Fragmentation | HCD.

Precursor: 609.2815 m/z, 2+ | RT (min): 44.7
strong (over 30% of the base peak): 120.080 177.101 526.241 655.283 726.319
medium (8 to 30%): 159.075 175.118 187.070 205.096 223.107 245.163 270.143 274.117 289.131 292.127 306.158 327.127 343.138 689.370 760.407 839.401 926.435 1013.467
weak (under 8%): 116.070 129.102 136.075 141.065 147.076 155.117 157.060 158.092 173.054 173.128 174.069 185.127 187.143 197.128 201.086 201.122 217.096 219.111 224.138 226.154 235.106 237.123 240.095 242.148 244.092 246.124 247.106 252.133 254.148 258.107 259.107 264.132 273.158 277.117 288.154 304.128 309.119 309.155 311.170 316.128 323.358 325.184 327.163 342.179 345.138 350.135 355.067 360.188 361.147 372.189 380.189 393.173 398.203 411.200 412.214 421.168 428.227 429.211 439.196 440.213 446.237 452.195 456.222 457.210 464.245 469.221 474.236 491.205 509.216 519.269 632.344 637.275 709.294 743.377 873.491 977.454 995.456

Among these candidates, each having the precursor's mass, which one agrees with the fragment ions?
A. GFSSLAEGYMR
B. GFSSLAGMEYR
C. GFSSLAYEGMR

GFSSLAEGYMR, candidate A. Counting the matched b and y ions gives 11 for A, 8 for B and 9 for C.

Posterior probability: 0.99
What each peak is: 120.080: F immonium | 136.075: Y immonium | 158.092: y1-NH3 | 159.075: internal EG-CO | 173.128: internal SL-CO | 175.118: y1 | 177.101: a2 | 185.127: internal LA | 187.070: internal EG | 201.086: internal AE | 201.122: internal SL | 205.096: b2 | 217.096: internal FS-H2O | 235.106: internal FS | 240.095: internal AEG-H2O | 258.107: internal AEG | 264.132: a3 | 270.143: internal SSL-H2O | 274.117: b3-H2O | 288.154: internal SSL | 289.131: y2-NH3 | 292.127: b3 | 306.158: y2 | 350.135: internal EGY | 361.147: b4-H2O | 411.200: y7-H2O²⁺ | 421.168: internal AEGY | 452.195: y3-NH3 | 469.221: y3 | 474.236: b5-H2O | 509.216: y4-NH3 | 526.241: y4 | 637.275: y5-H2O | 655.283: y5 | 709.294: y6-NH3 | 726.319: y6 | 839.401: y7 | 926.435: y8 | 995.456: y9-H2O | 1013.467: y9